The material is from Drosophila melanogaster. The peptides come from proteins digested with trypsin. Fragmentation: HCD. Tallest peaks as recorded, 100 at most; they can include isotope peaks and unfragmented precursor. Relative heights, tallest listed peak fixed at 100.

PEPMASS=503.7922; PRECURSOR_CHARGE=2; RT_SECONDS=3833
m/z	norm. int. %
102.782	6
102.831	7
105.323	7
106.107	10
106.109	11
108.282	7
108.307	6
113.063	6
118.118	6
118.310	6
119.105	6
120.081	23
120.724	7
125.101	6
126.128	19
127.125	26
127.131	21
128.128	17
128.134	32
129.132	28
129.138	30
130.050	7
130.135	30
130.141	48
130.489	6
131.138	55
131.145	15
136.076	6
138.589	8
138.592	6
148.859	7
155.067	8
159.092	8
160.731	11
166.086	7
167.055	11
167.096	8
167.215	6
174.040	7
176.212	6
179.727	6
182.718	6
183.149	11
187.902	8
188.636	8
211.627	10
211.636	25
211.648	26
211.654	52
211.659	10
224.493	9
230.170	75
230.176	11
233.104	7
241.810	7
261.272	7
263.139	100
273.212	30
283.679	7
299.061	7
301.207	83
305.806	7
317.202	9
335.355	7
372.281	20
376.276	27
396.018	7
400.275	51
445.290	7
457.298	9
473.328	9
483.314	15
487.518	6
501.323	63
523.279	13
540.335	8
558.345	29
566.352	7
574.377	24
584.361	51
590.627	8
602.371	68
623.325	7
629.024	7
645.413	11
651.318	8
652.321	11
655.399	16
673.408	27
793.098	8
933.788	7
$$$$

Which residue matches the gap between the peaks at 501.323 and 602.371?
Gap: 101.048 | Match: threonine (T) | Residue mass: 101.048

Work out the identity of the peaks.
166.086: y1; 263.139: y2; 301.207: b1; 400.275: b2; 501.323: b3; 602.371: b4; 673.408: b5; 483.314: b3-H2O; 584.361: b4-H2O; 655.399: b5-H2O; 273.212: a1; 372.281: a2; 473.328: a3; 574.377: a4; 645.413: a5; 120.081: immonium F; 230.170: cleaved tag; 126.128: reporter ion; 127.125: reporter ion; 127.131: reporter ion; 128.128: reporter ion; 128.134: reporter ion; 129.132: reporter ion; 129.138: reporter ion; 130.135: reporter ion; 130.141: reporter ion; 131.138: reporter ion; 131.145: reporter ion

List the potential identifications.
{"[TMT6plex]-AVTTAAPF": 0.99}

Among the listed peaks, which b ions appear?
b1, b2, b3, b4 and b5.

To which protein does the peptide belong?
Lipid storage droplets surface-binding protein 2 (Lsd-2, Q9VXY7), residues 84 to 91.

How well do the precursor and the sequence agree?
The calculated m/z comes out at 503.7922, for an error of +0.1 ppm.

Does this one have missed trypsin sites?
Count: 0.